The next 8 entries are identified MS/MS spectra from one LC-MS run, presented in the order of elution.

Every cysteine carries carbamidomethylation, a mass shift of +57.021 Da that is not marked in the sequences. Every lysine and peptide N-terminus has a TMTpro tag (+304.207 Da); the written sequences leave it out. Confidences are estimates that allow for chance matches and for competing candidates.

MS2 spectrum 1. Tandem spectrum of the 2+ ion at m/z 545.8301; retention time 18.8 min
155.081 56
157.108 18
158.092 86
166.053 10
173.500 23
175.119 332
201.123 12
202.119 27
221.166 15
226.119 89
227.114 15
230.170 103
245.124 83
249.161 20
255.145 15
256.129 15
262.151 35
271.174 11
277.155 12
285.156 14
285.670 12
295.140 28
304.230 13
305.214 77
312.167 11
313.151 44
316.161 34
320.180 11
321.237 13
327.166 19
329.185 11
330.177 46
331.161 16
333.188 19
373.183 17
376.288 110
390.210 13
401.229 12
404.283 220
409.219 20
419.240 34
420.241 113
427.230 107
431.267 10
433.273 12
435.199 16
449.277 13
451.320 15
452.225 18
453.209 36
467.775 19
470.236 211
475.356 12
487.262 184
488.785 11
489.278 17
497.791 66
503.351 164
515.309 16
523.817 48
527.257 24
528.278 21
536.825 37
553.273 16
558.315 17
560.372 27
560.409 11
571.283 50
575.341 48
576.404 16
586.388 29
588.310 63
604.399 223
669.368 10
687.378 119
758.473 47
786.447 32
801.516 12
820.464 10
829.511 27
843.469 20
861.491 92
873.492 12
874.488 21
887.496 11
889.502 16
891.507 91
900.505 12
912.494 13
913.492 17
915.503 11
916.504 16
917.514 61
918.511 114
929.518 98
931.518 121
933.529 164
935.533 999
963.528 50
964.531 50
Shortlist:
1. VVTPGASR: very high
Peak identities: [(175.12, "y1"), (262.15, "y2"), (333.19, "y3"), (390.21, "y4"), (487.26, "y5"), (588.31, "y6"), (687.38, "y7"), (404.28, "b1"), (503.35, "b2"), (604.40, "b3"), (758.47, "b5"), (829.51, "b6"), (157.11, "y1-H2O"), (158.09, "y1-NH3"), (245.12, "y2-NH3"), (316.16, "y3-NH3"), (373.18, "y4-NH3"), (470.24, "y5-NH3"), (571.28, "y6-NH3"), (669.37, "y7-H2O"), (586.39, "b3-H2O"), (376.29, "a1"), (475.36, "a2"), (576.40, "a3"), (801.52, "a6"), (536.83, "parent-H2O++"), (226.12, "int PGA"), (256.13, "int TPG"), (313.15, "int PGAS"), (327.17, "int TPGA"), (305.21, "cleaved tag")]

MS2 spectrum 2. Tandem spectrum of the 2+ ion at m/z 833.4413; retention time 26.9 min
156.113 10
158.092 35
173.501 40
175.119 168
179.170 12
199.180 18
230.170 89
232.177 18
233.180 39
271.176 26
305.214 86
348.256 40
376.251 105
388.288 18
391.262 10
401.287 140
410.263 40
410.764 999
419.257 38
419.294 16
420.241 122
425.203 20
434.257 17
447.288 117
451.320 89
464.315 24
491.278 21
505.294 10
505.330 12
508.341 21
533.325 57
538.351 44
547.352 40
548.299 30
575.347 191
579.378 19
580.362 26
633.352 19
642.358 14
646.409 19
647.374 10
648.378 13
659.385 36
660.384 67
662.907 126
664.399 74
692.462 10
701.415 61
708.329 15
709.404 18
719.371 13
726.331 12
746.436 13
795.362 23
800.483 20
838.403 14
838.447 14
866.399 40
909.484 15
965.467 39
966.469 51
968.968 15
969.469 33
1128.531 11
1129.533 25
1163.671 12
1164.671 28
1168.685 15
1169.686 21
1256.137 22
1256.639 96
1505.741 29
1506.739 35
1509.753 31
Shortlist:
1. NECSAVYSK: high
Peak identities: [(451.32, "y1"), (538.35, "y2"), (701.42, "y3"), (800.48, "y4"), (419.26, "b1"), (548.30, "b2"), (708.33, "b3"), (795.36, "b4"), (866.40, "b5"), (965.47, "b6"), (1128.53, "b7"), (391.26, "a1"), (838.40, "a5"), (305.21, "cleaved tag")]

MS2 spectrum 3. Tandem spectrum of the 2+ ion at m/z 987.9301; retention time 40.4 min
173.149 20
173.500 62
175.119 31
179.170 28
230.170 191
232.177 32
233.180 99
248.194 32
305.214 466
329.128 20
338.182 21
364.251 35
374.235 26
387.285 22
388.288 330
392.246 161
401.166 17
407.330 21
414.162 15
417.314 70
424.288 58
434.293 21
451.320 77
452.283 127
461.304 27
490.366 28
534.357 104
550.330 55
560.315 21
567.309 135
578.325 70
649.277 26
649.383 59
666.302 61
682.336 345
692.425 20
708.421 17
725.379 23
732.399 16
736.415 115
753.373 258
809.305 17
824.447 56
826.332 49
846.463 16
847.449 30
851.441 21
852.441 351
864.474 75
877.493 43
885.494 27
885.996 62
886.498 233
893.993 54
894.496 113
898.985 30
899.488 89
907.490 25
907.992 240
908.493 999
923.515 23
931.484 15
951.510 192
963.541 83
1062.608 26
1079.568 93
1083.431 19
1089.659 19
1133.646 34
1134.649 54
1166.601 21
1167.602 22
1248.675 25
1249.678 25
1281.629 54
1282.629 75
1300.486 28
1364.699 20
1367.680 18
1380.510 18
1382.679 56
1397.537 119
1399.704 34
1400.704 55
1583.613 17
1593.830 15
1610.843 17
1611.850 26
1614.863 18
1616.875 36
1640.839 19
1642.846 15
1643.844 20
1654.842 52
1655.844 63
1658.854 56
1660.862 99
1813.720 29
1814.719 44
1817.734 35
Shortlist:
1. SWPGCQECPACYR: high
Peak identities: [(175.12, "y1"), (338.18, "y2"), (666.30, "y5"), (826.33, "y6"), (1083.43, "y8"), (1300.49, "y10"), (1397.54, "y11"), (1583.61, "y12"), (392.25, "b1"), (578.33, "b2"), (732.40, "b4"), (649.28, "y5-NH3"), (809.31, "y6-NH3"), (1380.51, "y11-NH3"), (560.32, "b2-H2O"), (364.25, "a1"), (550.33, "a2"), (305.21, "cleaved tag")]

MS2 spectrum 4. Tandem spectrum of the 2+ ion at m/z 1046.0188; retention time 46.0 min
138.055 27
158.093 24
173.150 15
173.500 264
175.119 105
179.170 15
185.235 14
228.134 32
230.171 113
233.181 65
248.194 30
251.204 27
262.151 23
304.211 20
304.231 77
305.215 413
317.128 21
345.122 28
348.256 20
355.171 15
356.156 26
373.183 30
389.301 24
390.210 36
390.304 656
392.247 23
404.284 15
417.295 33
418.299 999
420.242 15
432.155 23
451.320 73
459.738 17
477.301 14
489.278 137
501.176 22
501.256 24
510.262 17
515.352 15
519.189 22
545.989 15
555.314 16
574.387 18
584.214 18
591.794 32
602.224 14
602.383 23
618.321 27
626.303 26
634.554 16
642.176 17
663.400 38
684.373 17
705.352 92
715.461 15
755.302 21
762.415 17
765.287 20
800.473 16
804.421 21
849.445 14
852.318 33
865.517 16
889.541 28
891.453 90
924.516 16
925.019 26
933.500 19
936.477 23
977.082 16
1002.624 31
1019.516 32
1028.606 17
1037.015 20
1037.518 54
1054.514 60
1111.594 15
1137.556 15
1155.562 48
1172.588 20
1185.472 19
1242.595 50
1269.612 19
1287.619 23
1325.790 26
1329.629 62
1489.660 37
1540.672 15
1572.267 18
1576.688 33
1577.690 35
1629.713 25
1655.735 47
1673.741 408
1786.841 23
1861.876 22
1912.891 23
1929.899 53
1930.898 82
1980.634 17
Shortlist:
1. LPSCSSTYSVSEVQSR: very high
Peak identities: [(175.12, "y1"), (262.15, "y2"), (390.21, "y3"), (489.28, "y4"), (618.32, "y5"), (705.35, "y6"), (804.42, "y7"), (891.45, "y8"), (1054.51, "y9"), (1155.56, "y10"), (1242.60, "y11"), (1329.63, "y12"), (1489.66, "y13"), (1576.69, "y14"), (1673.74, "y15"), (418.30, "b1"), (515.35, "b2"), (602.38, "b3"), (762.42, "b4"), (849.45, "b5"), (936.48, "b6"), (1037.52, "b7"), (1287.62, "b9"), (158.09, "y1-NH3"), (373.18, "y3-NH3"), (1137.56, "y10-H2O"), (1655.74, "y15-H2O"), (1019.52, "b7-H2O"), (1269.61, "b9-H2O"), (390.30, "a1"), (574.39, "a3"), (1037.02, "parent-H2O++"), (228.13, "int VQ"), (345.12, "int PSC"), (432.16, "int PSCS"), (519.19, "int PSCSS"), (305.22, "cleaved tag"), (1577.69, "y14 iso1")]

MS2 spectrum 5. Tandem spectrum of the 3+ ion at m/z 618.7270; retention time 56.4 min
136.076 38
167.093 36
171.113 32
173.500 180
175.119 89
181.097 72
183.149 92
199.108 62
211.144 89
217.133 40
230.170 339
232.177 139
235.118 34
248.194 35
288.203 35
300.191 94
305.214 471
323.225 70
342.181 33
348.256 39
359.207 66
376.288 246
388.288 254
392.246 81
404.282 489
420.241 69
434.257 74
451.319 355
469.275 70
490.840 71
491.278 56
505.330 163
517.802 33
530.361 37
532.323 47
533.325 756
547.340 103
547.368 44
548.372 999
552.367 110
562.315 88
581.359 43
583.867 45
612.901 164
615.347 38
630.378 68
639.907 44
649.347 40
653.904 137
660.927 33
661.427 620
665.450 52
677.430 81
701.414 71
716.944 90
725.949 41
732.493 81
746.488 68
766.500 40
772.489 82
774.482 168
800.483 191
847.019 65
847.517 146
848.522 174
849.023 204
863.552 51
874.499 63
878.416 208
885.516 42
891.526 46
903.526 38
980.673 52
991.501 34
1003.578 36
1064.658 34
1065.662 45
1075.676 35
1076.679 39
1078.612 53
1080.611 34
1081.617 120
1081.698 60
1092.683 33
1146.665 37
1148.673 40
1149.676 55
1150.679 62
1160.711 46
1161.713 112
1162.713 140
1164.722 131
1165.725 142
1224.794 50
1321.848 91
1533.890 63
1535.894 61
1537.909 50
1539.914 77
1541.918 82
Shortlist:
1. VEPPFKPK: very high
Peak identities: [(451.32, "y1"), (548.37, "y2"), (980.67, "y3"), (490.84, "y3++"), (1224.79, "y5"), (612.90, "y5++"), (1321.85, "y6"), (661.43, "y6++"), (725.95, "y7++"), (404.28, "b1"), (533.33, "b2"), (630.38, "b3"), (874.50, "b5"), (653.90, "b6++"), (530.36, "y2-H2O"), (716.94, "y7-H2O++"), (376.29, "a1"), (505.33, "a2"), (342.18, "int PPF"), (677.43, "int PFK"), (774.48, "int PPFK"), (305.21, "cleaved tag")]

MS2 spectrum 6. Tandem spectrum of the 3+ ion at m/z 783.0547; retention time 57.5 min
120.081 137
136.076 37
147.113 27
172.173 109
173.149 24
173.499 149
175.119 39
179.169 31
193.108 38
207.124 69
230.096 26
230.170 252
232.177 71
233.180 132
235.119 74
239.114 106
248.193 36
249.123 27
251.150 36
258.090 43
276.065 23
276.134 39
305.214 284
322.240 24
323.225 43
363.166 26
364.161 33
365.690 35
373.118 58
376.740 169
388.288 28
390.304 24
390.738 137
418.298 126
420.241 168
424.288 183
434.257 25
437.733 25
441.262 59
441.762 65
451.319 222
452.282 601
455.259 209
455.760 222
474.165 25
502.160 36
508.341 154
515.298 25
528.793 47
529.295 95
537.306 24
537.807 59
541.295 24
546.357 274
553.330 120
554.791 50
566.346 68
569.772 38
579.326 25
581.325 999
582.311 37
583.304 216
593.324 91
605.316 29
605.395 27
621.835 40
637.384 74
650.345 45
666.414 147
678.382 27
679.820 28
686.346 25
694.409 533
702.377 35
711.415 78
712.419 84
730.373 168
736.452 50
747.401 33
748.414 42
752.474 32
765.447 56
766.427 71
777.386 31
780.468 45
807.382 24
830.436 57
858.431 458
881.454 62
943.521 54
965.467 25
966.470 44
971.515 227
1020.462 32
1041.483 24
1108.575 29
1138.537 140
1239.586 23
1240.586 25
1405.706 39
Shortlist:
1. DYFQIHTPCDEEGK: very high
Peak identities: [(451.32, "y1"), (508.34, "y2"), (637.38, "y3"), (766.43, "y4"), (881.45, "y5"), (1041.48, "y6"), (1138.54, "y7"), (569.77, "y7++"), (1239.59, "y8"), (420.24, "b1"), (583.30, "b2"), (730.37, "b3"), (858.43, "b4"), (971.52, "b5"), (1108.58, "b6"), (554.79, "b6++"), (605.32, "b7++"), (748.41, "y4-H2O"), (679.82, "y9-H2O++"), (702.38, "a3"), (830.44, "a4"), (943.52, "a5"), (777.39, "parent-NH3+++"), (373.12, "int PCD"), (474.17, "int TPCD"), (502.16, "int PCDE"), (120.08, "Imm-F"), (136.08, "Imm-Y"), (305.21, "cleaved tag"), (1240.59, "y8 iso1")]

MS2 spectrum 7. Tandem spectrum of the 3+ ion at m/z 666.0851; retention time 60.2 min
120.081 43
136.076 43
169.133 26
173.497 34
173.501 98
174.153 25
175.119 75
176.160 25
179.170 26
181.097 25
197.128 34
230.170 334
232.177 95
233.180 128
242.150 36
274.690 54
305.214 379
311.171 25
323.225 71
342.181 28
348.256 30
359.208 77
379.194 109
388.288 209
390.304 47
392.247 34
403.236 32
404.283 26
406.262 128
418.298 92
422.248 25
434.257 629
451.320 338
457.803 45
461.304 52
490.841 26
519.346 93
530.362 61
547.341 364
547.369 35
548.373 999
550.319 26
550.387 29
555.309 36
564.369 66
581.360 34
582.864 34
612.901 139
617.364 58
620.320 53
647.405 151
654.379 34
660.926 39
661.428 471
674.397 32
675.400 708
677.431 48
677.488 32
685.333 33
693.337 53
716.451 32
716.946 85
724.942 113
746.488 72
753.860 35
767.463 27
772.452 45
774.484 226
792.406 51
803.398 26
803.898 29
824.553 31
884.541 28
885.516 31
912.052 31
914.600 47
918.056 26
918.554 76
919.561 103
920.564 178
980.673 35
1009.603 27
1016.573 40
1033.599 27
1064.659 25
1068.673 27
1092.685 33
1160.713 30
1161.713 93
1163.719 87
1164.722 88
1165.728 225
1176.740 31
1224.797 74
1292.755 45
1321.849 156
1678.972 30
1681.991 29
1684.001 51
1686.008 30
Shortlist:
1. EIQPPFKPK: very high
Peak identities: [(451.32, "y1"), (548.37, "y2"), (274.69, "y2++"), (980.67, "y3"), (490.84, "y3++"), (564.37, "y4++"), (1224.80, "y5"), (612.90, "y5++"), (1321.85, "y6"), (661.43, "y6++"), (434.26, "b1"), (547.34, "b2"), (675.40, "b3"), (772.45, "b4"), (1016.57, "b6"), (724.94, "b7++"), (530.36, "y2-H2O"), (716.95, "y7-NH3++"), (406.26, "a1"), (519.35, "a2"), (647.41, "a3"), (242.15, "int IQ"), (342.18, "int PPF"), (677.43, "int PFK"), (774.48, "int PPFK"), (120.08, "Imm-F"), (305.21, "cleaved tag")]

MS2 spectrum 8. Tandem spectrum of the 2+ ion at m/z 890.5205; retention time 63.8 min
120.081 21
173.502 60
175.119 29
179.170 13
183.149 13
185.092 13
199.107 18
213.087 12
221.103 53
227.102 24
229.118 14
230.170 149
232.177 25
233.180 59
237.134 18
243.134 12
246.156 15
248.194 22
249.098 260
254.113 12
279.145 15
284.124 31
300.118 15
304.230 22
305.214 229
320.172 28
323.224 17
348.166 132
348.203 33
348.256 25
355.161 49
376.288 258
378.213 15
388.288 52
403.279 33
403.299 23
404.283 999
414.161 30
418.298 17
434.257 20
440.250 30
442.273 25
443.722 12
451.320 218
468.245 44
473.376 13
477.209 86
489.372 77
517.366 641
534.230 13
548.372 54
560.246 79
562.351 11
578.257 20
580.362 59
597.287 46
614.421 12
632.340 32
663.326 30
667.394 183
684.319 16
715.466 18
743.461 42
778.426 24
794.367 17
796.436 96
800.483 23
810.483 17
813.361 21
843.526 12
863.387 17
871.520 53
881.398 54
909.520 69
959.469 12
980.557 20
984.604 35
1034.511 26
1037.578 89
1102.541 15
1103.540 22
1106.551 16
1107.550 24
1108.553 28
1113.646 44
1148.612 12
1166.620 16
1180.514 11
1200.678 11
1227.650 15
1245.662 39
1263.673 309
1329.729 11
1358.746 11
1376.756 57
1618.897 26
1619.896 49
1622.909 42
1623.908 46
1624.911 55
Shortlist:
1. VIPEGALESEK: very high
Peak identities: [(451.32, "y1"), (580.36, "y2"), (667.39, "y3"), (796.44, "y4"), (909.52, "y5"), (980.56, "y6"), (1037.58, "y7"), (1166.62, "y8"), (1263.67, "y9"), (632.34, "y9++"), (1376.76, "y10"), (404.28, "b1"), (517.37, "b2"), (614.42, "b3"), (743.46, "b4"), (800.48, "b5"), (871.52, "b6"), (984.60, "b7"), (1113.65, "b8"), (1200.68, "b9"), (1329.73, "b10"), (562.35, "y2-H2O"), (778.43, "y4-H2O"), (1148.61, "y8-H2O"), (1245.66, "y9-H2O"), (1358.75, "y10-H2O"), (376.29, "a1"), (489.37, "a2"), (715.47, "a4"), (843.53, "a6"), (199.11, "int PE-CO"), (227.10, "int PE"), (243.13, "int LE"), (284.12, "int PEG"), (355.16, "int PEGA"), (468.25, "int PEGAL"), (597.29, "int PEGALE"), (305.21, "cleaved tag")]

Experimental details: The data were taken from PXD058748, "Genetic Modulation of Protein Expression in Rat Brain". Species sampled: Rattus norvegicus. Conditions of this sample: material: whole brain. The proteins underwent trypsin digestion. Instrument and fragmentation method: Orbitrap Fusion, HCD.